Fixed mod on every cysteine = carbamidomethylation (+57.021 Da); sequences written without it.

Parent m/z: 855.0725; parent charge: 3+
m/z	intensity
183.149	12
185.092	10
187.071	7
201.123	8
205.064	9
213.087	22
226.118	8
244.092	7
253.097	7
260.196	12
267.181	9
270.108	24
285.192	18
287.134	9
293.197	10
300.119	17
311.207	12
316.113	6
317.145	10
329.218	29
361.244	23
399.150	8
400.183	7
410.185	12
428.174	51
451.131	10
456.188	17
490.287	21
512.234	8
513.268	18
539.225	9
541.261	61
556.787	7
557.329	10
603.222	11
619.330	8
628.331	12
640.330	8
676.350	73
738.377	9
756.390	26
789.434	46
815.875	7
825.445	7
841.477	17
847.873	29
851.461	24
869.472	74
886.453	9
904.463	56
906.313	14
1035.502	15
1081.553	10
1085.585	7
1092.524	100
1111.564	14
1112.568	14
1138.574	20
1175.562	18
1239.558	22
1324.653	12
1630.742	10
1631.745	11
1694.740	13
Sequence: KTVPSDQIPDGWM[Oxidation]GMDIGEETIK
Reliability: high, 99%
Next best: none found
Mods: oxidation on M13
Molecular formula: C110H175N27O39S2
Calculated mass: 2562.1982 Da
Intensity explained: 81%
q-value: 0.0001
From protein: Phosphoglycerate kinase (pgk, A3DBQ0)
Position in protein: 283-305
Protein's organism: Acetivibrio thermocellus
Peak annotations:
183.149	12	?
185.092	10	int PS
187.071	7	int GE
201.123	8	int TV
205.064	9	int M[Oxidation]G
213.087	22	int PD
226.118	8	?
244.092	7	int DQ
253.097	7	?
260.196	12	y2
267.181	9	?
270.108	24	int PDG
285.192	18	?
287.134	9	?
293.197	10	?
300.119	17	int PSD
311.207	12	b3-H2O
316.113	6	int GEE
317.145	10	?
329.218	29	b3
361.244	23	y3
399.150	8	?
400.183	7	?
410.185	12	?
428.174	51	int PSDQ
451.131	10	int M[Oxidation]GMD
456.188	17	int PDGW
490.287	21	y4
512.234	8	?
513.268	18	?
539.225	9	?
541.261	61	int PSDQI
556.787	7	?
557.329	10	?
603.222	11	int PDGWM[Oxidation]
619.330	8	y5
628.331	12	b6
640.330	8	?
676.350	73	y6
738.377	9	b7-H2O
756.390	26	b7
789.434	46	y7
815.875	7	y15-CH4SO++
825.445	7	?
841.477	17	a8
847.873	29	y15++
851.461	24	b8-H2O
869.472	74	b8
886.453	9	y8-H2O
904.463	56	y8
906.313	14	?
1035.502	15	y9
1081.553	10	b10
1085.585	7	?
1092.524	100	y10
1111.564	14	?
1112.568	14	?
1138.574	20	b11
1175.562	18	y11-CH4SO
1239.558	22	y11
1324.653	12	b12
1630.742	10	y15-CH4SO
1631.745	11	y15-CH4SO 13C
1694.740	13	y15

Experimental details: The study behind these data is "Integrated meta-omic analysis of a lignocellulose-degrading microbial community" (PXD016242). Sample conditions: organism: SEM1b microbial consortium (Ruminiclostridium thermocellum, Coprothermobacter proteolyticus, Methanothermobacter thermautotrophicus and others); material: cells from culture; medium: spruce cellulose medium; time: 13 h. Proteins were proteolysed with trypsin. Spectra were recorded on Q Exactive using HCD fragmentation.